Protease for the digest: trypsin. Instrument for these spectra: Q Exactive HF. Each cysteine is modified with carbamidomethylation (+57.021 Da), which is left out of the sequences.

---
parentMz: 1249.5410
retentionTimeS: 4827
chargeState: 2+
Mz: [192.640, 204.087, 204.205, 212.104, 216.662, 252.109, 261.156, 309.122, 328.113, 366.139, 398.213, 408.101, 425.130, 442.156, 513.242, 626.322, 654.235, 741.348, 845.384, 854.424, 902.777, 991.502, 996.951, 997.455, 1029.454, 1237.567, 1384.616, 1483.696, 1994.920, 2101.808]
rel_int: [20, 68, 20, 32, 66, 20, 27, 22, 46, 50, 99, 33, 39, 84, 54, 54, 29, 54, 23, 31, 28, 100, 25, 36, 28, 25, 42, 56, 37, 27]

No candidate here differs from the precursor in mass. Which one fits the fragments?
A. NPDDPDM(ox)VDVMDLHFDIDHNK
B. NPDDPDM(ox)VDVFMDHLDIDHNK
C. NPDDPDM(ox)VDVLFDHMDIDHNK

Option B, NPDDPDM(ox)VDVFMDHLDIDHNK. For the b and y ions, the match counts are 10 for A, 13 for B and 10 for C.

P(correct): 90%
Peak assignments:
| m/z | ion |
|---|---|
| 212.104 | b2 |
| 252.109 | int HN |
| 261.156 | y2 |
| 309.122 | b3-H2O |
| 328.113 | int PDD |
| 398.213 | y3 |
| 425.130 | b4-NH3 |
| 442.156 | b4 |
| 513.242 | y4 |
| 626.322 | y5 |
| 654.235 | b6 |
| 741.348 | y6 |
| 854.424 | y7 |
| 991.502 | y8 |
| 1237.567 | y10 |
| 1384.616 | y11 |
| 1483.696 | y12 |